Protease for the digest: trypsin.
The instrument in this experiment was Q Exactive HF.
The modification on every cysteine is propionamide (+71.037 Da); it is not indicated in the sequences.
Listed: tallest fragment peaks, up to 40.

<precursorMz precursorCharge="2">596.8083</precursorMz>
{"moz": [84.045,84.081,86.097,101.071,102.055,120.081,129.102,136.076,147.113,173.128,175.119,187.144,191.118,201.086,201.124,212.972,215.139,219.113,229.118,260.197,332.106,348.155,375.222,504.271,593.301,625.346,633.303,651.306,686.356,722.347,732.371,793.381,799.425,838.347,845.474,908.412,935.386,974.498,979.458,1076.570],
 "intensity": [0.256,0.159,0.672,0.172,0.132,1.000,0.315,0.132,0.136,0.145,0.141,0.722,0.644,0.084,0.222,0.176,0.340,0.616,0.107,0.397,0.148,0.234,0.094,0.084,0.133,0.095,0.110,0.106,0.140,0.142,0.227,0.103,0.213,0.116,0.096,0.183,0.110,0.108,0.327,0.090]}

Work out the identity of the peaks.
y1: 147.113
y2: 260.197
y3: 375.222
y4: 504.271
y5: 633.303
y6: 732.371
y7: 845.474
y8: 974.498
b2: 219.113
b3: 348.155
y1-H2O: 129.102
a2: 191.118
internal-AE: 201.086
internal-VE-CO: 201.124
internal-VE: 229.118
Imm-E-H2O: 84.045
Imm-K-NH3: 84.081
Imm-L/I: 86.097
Imm-E: 102.055
Imm-F: 120.081

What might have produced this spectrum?
FAEIVEEN(+0.98)LK
Estimated confidence: firm, 99%

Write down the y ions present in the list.
y1, y2, y3, y4, y5, y6, y7 and y8.

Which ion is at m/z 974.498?
It is y8 at m/z 974.498: the last 8 residues (EIVEENLK), charge 1+.

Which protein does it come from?
Cytosol aminopeptidase (LAP3, P00727), residues 215 to 224.